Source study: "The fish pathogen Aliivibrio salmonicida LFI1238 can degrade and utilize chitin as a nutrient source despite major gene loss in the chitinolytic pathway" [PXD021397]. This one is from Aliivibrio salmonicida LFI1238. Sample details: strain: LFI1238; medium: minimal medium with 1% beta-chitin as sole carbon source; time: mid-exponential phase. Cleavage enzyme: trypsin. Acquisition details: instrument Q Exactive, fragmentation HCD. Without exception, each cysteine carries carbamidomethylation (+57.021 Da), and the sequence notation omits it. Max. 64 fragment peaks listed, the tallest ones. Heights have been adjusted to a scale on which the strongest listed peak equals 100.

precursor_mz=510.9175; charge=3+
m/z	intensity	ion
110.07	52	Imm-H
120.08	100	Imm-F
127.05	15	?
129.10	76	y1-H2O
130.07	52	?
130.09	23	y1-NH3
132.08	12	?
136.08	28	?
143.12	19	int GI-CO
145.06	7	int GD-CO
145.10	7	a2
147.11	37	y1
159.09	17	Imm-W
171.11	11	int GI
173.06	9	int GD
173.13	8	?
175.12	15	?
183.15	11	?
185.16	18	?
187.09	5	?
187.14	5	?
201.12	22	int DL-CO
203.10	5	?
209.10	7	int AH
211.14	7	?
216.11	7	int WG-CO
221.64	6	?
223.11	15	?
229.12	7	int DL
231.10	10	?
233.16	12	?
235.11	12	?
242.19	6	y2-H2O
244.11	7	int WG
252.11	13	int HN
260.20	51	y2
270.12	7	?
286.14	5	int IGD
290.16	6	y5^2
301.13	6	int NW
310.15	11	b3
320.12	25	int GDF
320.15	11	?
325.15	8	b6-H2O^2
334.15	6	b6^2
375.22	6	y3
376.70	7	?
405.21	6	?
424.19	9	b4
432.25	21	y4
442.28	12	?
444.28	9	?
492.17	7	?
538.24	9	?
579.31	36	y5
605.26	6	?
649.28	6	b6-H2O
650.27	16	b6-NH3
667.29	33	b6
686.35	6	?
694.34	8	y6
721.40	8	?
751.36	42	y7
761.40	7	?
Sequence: TAHNWGIGDFGDLK (prob. 0.99)
Mods: none
Calculated mass: 1529.7263 Da
Error: +2.9 ppm
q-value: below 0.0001
Protein: 4-alpha-glucanotransferase (malQ, B6EQ30)
Organism: Aliivibrio salmonicida